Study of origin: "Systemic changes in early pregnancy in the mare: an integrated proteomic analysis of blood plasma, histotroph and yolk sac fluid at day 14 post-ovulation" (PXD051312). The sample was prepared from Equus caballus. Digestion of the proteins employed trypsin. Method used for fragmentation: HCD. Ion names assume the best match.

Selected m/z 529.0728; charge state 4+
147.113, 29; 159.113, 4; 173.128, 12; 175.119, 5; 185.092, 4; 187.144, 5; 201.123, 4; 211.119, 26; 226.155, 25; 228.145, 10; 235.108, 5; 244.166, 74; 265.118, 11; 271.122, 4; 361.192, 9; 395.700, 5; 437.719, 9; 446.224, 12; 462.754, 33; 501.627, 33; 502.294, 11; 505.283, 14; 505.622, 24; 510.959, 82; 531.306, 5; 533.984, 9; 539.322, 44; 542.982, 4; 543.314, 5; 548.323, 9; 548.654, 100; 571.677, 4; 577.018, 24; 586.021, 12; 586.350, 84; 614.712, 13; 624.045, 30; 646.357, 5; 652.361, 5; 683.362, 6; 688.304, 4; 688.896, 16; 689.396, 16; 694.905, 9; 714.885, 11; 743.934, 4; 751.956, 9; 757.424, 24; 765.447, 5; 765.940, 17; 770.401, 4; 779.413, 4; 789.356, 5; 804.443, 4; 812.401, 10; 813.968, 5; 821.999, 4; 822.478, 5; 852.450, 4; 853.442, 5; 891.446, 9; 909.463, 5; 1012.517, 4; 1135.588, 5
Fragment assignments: {"147.113": "y1", "211.119": "b2-NH3", "226.155": "y2-H2O", "228.145": "b2", "244.166": "y2", "462.754": "b8^2", "510.959": "b13^3", "548.654": "b14^3", "586.350": "b15^3", "624.045": "b16^3", "688.896": "b12-NH3^2", "689.396": "b12-NH3^2 isotope", "757.424": "b13-NH3^2", "765.940": "b13^2", "813.968": "b14-NH3^2", "822.478": "b14^2"}
Possible identities: {"ARPLQSRDTRLVHLILPK": 0.90}
Modified residues: none | Formula: C94H165N31O24 | Monoisotopic mass: 2112.2644 Da | Error: -1.1 ppm | Explained intensity: 58%